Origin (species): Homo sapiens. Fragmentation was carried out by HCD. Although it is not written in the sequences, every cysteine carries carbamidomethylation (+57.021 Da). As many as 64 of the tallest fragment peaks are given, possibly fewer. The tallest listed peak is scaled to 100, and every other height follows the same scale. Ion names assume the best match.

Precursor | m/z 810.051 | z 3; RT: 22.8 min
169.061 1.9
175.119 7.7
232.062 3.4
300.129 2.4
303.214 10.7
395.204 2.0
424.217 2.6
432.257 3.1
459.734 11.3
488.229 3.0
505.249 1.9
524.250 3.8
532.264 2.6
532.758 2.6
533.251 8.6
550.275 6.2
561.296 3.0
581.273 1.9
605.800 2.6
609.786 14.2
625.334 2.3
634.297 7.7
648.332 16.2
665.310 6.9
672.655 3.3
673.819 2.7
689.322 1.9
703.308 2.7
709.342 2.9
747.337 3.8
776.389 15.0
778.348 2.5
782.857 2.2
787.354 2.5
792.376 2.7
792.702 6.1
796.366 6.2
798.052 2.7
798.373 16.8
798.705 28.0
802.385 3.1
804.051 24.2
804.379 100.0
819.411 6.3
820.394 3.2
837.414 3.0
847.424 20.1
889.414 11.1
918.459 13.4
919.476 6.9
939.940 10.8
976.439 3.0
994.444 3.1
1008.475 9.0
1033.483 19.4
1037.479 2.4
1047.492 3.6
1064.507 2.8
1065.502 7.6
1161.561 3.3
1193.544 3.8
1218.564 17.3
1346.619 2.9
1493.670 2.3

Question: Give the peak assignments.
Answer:
- 175.119: y1 +R
- 303.214: y2 +K
- 432.257: y3 +E
- 561.296: y4 +E
- 648.332: y5 +S
- 776.389: y6 +Q
- 847.424: y7 +A
- 424.217: y7²⁺
- 918.459: y8 +A
- 459.734: y8²⁺
- 1033.483: y9 +D
- 1161.561: y10 +Q
- 581.273: y10²⁺
- 1218.564: y11 +G
- 609.786: y11²⁺
- 1346.619: y12 +Q
- 673.819: y12²⁺
- 709.342: y13²⁺ +A
- 796.366: y15²⁺ +SS
- 889.414: y17²⁺ +SV
- 939.940: y18²⁺ +T
- 1008.475: y19²⁺ +H
- 300.129: b3 +QGN
- 550.275: b5 +LH
- 837.414: b8 +TSV
- 605.800: b12²⁺
- 634.297: b13²⁺ +G
- 665.310: y12-NH3²⁺
- 787.354: y15-H2O²⁺
- 169.061: b2-NH3
- 395.204: b4-H2O
- 532.264: b5-H2O
- 533.251: b5-NH3
- 819.411: b8-H2O
- 820.394: b8-NH3
- 994.444: b10-NH3
- 1064.507: b11-H2O
- 1065.502: b11-NH3
- 532.758: b11-H2O²⁺
- 1193.544: b12-NH3
- 689.322: b14-H2O²⁺
- 1493.670: b15-NH3
- 747.337: b15-NH3²⁺
- 782.857: b16-NH3²⁺
- 804.051: precursor-H2O³⁺
- 804.379: precursor-NH3³⁺

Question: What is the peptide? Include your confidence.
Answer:
1) QGNLHTSVSSAQGQDAAQSEEKR: 99%

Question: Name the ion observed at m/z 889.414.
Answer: At m/z 889.414 the ion is y17²⁺, which denotes the last 17 residues (SVSSAQGQDAAQSEEKR), charge 2+.

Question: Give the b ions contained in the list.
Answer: b3, b5, b8, b12 and b13.